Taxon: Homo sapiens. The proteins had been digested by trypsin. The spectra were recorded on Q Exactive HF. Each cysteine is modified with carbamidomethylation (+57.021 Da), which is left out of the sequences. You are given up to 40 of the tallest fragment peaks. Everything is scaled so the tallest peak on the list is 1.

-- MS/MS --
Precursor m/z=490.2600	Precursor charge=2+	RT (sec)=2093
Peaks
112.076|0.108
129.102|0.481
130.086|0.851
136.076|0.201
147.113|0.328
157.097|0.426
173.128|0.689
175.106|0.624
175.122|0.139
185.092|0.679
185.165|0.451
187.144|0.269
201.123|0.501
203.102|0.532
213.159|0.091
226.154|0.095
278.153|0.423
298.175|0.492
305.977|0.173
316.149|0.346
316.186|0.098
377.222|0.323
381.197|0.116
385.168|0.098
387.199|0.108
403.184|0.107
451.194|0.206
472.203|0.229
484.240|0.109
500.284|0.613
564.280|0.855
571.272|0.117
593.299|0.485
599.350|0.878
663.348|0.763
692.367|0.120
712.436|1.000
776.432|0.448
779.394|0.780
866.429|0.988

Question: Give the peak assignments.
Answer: y1 +K (147.113); y2 +M (278.153); y3 +V (377.222); y5 +SE (593.299); y6 +V (692.367); y7 +S (779.394); y8 +S (866.429); b2 +IS (201.123); y1-H2O (129.102); y1-NH3 (130.086); y7-H2O++ (381.197); a2 (173.128); int VSE (316.149); int SVSE (403.184)

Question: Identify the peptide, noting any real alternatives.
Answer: ISSVSEVMK
P(correct): 0.99